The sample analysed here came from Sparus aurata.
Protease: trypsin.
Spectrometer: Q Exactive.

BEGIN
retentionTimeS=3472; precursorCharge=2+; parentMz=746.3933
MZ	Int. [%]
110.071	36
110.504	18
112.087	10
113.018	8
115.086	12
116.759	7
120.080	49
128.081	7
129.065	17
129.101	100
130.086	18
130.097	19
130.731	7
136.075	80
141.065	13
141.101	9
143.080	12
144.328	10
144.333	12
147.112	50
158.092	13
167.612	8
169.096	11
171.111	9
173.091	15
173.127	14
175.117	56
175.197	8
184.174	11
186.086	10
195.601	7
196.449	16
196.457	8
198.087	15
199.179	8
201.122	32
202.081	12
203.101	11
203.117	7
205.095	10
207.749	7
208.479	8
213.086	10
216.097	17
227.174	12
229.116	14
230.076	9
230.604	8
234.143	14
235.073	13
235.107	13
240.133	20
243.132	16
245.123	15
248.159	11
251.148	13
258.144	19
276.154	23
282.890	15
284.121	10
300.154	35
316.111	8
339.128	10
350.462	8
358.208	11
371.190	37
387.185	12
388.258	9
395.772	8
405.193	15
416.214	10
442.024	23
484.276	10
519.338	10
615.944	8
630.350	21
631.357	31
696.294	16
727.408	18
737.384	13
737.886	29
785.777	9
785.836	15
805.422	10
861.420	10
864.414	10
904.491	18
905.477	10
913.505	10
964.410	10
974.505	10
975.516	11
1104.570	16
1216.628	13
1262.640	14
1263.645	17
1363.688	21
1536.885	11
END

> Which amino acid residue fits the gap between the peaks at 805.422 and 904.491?
Gap: 99.069 | Match: valine (V) | Residue mass: 99.068

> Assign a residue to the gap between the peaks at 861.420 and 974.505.
Gap of 113.085 observed, consistent with residue mass 113.084 for leucine or isoleucine (L/I).

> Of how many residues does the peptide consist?
Length: 14 residues.

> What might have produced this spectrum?
KTGTAEVSSILEEK
P(correct): 0.90

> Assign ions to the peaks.
147.112 is y1+, 276.154 is y2+, 405.193 is y3+, 631.357 is y5+, 805.422 is y7+, 904.491 is y8+, 1104.570 is y10+, 1262.640 is y12+, 1363.688 is y13+, 861.420 is b9+, 974.505 is b10+, 1216.628 is b12+, 129.101 is y1-H2O+, 130.086 is y1-NH3+, 258.144 is y2-H2O+, 387.185 is y3-H2O+, 371.190 is b4-NH3+, 737.384 is p-H2O++, 737.886 is p-NH3++, 300.154 is internal AEV, 975.516 is b10+ M+1, 1263.645 is y12+ M+1